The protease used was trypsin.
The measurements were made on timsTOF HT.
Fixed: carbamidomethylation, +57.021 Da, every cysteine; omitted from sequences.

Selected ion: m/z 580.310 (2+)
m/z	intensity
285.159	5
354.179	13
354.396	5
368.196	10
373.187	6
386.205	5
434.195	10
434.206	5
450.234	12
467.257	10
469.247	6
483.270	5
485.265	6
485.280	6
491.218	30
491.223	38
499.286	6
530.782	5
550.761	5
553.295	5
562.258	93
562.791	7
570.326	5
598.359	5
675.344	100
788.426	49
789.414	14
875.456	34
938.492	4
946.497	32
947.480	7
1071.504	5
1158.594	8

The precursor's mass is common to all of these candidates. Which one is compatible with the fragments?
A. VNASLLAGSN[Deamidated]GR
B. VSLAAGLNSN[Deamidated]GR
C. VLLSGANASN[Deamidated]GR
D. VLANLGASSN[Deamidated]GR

The answer is A, VNASLLAGSN[Deamidated]GR. b and y ions matched to peaks: 11 for A, 3 for B, 2 for C and 2 for D.

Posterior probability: 85%
Annotation: 285.159 -> b3 | 354.179 -> b4-H2O | 386.205 -> y8-NH3^2+ | 434.195 -> y4 | 467.257 -> b5-H2O | 485.265 -> b5 | 491.223 -> y5 | 530.782 -> y11^2+ | 562.258 -> y6 | 598.359 -> b6 | 675.344 -> y7 | 788.426 -> y8 | 875.456 -> y9 | 946.497 -> y10